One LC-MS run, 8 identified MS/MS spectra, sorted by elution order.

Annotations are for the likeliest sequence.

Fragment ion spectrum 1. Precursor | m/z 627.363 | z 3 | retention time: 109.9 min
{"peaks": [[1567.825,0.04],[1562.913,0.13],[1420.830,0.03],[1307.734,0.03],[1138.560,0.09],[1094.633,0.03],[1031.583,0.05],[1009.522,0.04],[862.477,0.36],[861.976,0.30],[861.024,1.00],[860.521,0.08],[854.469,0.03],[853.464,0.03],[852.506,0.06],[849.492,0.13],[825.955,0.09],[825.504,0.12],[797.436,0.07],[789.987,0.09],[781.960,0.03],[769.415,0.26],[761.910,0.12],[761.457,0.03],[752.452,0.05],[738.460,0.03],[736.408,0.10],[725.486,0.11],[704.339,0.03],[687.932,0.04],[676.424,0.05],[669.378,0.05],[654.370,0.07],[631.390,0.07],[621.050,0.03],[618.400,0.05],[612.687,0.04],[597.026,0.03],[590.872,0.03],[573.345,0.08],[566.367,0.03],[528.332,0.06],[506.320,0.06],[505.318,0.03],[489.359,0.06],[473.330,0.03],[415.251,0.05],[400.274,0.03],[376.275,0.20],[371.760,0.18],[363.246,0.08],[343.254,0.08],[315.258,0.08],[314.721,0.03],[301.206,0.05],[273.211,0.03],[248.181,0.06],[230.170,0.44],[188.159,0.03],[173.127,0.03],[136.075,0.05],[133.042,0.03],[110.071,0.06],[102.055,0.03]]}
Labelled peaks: {"102.06": "imm E", "133.04": "imm C(cam)", "136.08": "imm Y", "230.17": "cleaved tag", "314.72": "y3-17^2", "315.26": "a1", "343.25": "b1", "363.25": "y4-17^2", "371.76": "y4^2", "376.28": "y1", "573.35": "b3", "654.37": "y8^2", "725.49": "y4-17", "736.41": "b4", "769.42": "y10^2", "849.49": "b5", "1009.52": "b6", "1031.58": "y6", "1138.56": "b7", "1307.73": "y8"}
Top candidate: [TMT6plex]-ITEYLC[Carbamidomethyl]EPLRK[TMT6plex]
Certainty: 95%
Share of listed intensity explained: 36%

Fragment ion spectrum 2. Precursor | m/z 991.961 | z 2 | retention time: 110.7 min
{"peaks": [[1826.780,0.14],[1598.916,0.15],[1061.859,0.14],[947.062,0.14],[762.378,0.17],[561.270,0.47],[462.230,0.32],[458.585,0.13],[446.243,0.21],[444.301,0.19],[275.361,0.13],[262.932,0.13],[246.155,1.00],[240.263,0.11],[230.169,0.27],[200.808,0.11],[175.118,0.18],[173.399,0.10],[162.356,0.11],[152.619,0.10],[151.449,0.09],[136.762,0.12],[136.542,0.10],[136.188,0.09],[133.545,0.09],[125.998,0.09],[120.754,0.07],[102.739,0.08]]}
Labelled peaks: {"175.12": "y1", "230.17": "cleaved tag", "246.16": "y2", "446.24": "b2", "462.23": "y4", "561.27": "b3"}
Top candidate: [TMT6plex]-SEDFGLNDDLADTDAR
Certainty: 90%
Share of listed intensity explained: 49%

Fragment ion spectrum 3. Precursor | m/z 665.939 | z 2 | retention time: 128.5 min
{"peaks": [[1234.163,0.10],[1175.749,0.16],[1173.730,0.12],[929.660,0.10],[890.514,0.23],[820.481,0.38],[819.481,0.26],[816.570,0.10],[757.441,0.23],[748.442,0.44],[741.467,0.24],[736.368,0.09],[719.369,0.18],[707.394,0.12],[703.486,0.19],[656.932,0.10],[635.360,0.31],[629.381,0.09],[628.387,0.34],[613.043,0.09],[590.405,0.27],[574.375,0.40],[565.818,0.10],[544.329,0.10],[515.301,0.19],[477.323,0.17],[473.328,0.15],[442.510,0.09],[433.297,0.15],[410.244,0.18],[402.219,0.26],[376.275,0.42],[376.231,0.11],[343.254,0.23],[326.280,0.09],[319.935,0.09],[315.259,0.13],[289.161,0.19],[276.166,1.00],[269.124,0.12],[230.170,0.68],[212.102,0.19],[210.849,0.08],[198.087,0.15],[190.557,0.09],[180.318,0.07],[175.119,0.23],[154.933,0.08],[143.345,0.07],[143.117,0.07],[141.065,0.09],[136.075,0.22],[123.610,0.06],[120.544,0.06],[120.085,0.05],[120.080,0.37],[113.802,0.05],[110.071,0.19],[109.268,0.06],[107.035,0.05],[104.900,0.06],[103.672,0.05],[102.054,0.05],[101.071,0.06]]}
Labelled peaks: {"230.17": "cleaved tag", "376.28": "y1", "402.22": "b2", "477.32": "y2", "515.30": "b3", "590.41": "y3", "628.39": "b4", "656.93": "parent-18^2", "703.49": "y4", "741.47": "b5", "816.57": "y5", "929.66": "y6"}
Top candidate: [TMT6plex]-GDLLILTK[TMT6plex]
Certainty: 99%
Share of listed intensity explained: 27%

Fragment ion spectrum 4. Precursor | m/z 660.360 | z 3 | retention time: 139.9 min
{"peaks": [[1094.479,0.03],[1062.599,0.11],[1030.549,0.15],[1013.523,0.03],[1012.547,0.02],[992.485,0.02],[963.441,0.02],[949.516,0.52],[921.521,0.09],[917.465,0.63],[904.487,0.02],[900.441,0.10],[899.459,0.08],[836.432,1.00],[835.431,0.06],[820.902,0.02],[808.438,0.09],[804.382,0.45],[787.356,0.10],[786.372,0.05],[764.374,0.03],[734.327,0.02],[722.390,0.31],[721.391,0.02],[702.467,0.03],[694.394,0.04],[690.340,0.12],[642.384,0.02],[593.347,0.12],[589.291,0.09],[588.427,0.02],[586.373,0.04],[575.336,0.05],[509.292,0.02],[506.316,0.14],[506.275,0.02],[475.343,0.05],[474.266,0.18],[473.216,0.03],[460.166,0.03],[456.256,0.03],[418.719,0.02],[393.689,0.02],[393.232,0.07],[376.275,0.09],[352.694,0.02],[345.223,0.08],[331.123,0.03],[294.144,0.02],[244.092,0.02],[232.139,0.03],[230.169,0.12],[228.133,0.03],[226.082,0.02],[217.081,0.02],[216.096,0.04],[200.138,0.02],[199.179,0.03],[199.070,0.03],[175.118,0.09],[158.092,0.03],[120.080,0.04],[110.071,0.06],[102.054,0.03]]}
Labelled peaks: {"102.05": "imm E", "158.09": "y1-17", "175.12": "y1", "199.07": "SE-18 internal", "200.14": "NL-28 internal", "216.10": "NT internal", "217.08": "SE internal", "226.08": "EN-18 internal", "228.13": "NL internal", "230.17": "cleaved tag", "232.14": "y2", "244.09": "EN internal", "331.12": "SEN internal", "345.22": "y3", "393.23": "b1", "393.69": "y7-18^2", "456.26": "y4-18", "460.17": "NTDE internal", "474.27": "y4", "506.32": "b2", "575.34": "b3-18", "589.29": "y5", "593.35": "b3", "690.34": "y6", "694.39": "a4", "722.39": "b4", "786.37": "y7-18", "787.36": "y7-17", "804.38": "y7", "808.44": "a5", "836.43": "b5", "899.46": "y8-18", "900.44": "y8-17", "917.47": "y8", "921.52": "a6", "949.52": "b6", "1012.55": "y9-18", "1013.52": "y9-17", "1030.55": "y9", "1062.60": "b7"}
Top candidate: [TMT6plex]-YISENLIINTDELGR
Certainty: 99%
Share of listed intensity explained: 88%

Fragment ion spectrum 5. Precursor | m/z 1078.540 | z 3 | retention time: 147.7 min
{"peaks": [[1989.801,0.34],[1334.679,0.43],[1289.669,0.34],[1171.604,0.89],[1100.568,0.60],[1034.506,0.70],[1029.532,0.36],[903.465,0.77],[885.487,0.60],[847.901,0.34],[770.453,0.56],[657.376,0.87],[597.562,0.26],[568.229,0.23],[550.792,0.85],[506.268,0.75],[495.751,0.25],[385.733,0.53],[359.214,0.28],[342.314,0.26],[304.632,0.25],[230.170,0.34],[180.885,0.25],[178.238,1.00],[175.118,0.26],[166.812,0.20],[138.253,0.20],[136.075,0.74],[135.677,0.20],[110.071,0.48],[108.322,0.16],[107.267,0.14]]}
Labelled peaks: {"110.07": "imm H", "136.08": "imm Y", "175.12": "y1", "230.17": "cleaved tag", "359.21": "b1", "657.38": "b5", "770.45": "b6", "885.49": "b7", "903.47": "y9", "1029.53": "b9", "1034.51": "y10", "1100.57": "b10", "1171.60": "b11", "1334.68": "b12"}
Top candidate: [TMT6plex]-ELGGAIDSGAAYVLEQATSHMGNSTQAAVR
Certainty: 90%
Share of listed intensity explained: 55%

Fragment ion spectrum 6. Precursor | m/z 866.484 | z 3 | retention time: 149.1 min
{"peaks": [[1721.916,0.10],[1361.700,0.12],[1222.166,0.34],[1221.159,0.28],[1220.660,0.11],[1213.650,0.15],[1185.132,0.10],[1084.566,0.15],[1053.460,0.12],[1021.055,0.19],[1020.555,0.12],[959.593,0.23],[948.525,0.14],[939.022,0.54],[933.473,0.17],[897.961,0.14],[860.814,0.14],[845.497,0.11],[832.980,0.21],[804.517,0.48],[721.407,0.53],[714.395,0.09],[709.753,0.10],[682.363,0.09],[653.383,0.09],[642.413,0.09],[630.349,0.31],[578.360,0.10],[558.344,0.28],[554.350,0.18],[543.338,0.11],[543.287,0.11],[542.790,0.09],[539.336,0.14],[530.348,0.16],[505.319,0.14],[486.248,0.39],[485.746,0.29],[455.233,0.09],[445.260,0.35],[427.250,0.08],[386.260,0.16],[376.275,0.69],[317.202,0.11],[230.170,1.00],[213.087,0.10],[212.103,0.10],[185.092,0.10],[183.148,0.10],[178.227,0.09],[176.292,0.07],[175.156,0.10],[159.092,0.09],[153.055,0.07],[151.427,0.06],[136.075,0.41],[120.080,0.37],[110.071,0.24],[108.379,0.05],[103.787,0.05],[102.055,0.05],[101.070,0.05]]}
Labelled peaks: {"101.07": "imm Q", "102.06": "imm E", "120.08": "imm F", "136.08": "imm Y", "185.09": "PD-28 internal", "213.09": "PD internal", "230.17": "cleaved tag", "317.20": "b1", "376.28": "y1", "427.25": "b2-18", "445.26": "b2", "530.35": "a3", "554.35": "y7^2", "558.34": "b3", "721.41": "b4", "804.52": "y5", "832.98": "y12^2", "860.81": "parent-17^3", "939.02": "y14^2", "1020.56": "y15^2", "1021.06": "y15^2+i"}
Top candidate: [TMT6plex]-SQLYPDVSLEEFRPFLAK[TMT6plex]
Certainty: 99%
Share of listed intensity explained: 52%

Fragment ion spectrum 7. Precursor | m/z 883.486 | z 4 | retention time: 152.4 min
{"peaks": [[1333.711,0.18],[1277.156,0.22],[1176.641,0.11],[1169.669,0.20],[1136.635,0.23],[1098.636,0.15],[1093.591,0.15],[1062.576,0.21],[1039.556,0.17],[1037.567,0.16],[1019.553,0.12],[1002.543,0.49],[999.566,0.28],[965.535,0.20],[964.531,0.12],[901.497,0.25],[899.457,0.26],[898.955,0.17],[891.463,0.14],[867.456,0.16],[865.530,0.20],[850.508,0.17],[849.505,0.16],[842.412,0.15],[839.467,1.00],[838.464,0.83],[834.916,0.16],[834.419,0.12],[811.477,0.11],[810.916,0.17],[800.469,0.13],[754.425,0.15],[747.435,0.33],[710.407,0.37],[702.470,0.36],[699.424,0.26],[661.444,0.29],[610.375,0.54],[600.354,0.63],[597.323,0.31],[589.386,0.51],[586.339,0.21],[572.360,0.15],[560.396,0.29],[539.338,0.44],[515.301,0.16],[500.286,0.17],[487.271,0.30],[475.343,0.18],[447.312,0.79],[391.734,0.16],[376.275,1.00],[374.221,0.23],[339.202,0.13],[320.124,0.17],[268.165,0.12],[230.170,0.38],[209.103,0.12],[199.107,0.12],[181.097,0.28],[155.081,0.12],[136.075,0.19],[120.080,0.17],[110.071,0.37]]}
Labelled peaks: {"120.08": "imm F", "136.08": "imm Y", "230.17": "cleaved tag", "268.17": "IPG internal", "339.20": "QIP internal", "376.28": "y1", "475.34": "y2", "487.27": "b2", "572.36": "a3", "589.39": "y3", "600.35": "b3", "702.47": "y4", "754.43": "b5", "865.53": "y5", "901.50": "b6", "1002.54": "b7", "1039.56": "y16^2", "1277.16": "b22^2", "1333.71": "b23^2"}
Top candidate: [TMT6plex]-EQIPGFTPGLAILQVGDRDDSNLYINVK[TMT6plex]
Certainty: 90%
Share of listed intensity explained: 34%
Probable second peptide in the scan: [TMT6plex]-VADALTQAVAHM[Oxidation]DDLPTAMSALSDLHAYK[TMT6plex], 4+, precursor 883.21. Ions: b3 515.30, y2 539.34, b4 586.34, y3 610.38, b5 699.42, y4 747.44, b6 800.47, b8 999.57, y7 1062.58, b9 1098.64, b10 1169.67

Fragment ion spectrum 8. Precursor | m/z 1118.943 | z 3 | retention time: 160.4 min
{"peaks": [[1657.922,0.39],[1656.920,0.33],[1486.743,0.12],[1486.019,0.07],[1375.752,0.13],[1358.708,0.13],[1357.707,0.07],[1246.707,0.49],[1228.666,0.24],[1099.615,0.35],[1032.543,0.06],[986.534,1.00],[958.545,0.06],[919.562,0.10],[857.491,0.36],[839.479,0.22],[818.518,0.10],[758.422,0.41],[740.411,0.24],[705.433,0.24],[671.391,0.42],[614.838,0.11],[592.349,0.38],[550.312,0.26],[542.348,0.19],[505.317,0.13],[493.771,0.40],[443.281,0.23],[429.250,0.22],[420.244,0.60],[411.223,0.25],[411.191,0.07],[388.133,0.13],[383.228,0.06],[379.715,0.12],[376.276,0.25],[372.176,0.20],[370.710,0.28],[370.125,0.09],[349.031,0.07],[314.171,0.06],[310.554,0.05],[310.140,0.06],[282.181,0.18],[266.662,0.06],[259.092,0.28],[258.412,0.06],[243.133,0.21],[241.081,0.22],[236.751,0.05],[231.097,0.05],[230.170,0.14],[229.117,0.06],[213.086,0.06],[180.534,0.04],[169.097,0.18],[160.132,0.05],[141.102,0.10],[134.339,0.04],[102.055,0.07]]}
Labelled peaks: {"102.06": "imm E", "141.10": "PA-28 internal", "169.10": "PA internal", "213.09": "TE-18 internal", "229.12": "VE internal", "230.17": "cleaved tag", "231.10": "TE internal", "241.08": "EE-18 internal", "243.13": "EL internal", "259.09": "EE internal", "282.18": "IPA internal", "314.17": "ALE internal", "370.13": "EEE-18 internal", "372.18": "ELE internal", "376.28": "y1", "388.13": "EEE internal", "411.22": "PALE internal", "443.28": "b3", "505.32": "y2", "542.35": "b4", "592.35": "y3", "671.39": "b5", "705.43": "y4", "740.41": "b6-18", "758.42": "b6", "818.52": "y5", "839.48": "b7-18", "857.49": "b7", "919.56": "y6", "958.55": "a8", "986.53": "b8", "1099.62": "b9", "1228.67": "b10", "1246.71": "y9", "1357.71": "b11", "1375.75": "y10", "1486.74": "b12", "1656.92": "y13", "1657.92": "y13+i"}
Top candidate: [TMT6plex]-AAAVESVELEEEVIPALEPTETLLSEK[TMT6plex]
Certainty: 99%
Share of listed intensity explained: 76%

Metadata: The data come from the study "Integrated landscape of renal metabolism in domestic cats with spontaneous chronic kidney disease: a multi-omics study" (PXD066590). The sample material stems from Felis catus. The study profiles metabolic reprogramming in the kidneys of domestic cats with spontaneous chronic kidney disease, comparing healthy controls, early-stage (IRIS 1/2) and late-stage (IRIS 3/4) CKD. Renal cortex and medulla proteomes were measured with TMT 6-plex multiplexing, with pooled reference channels in every set, alongside serum metabolomics and tissue RNA-seq. Conditions of this sample: material: kidney cortex. Peptides were generated by digestion with trypsin. Which instrument? Orbitrap Fusion Lumos.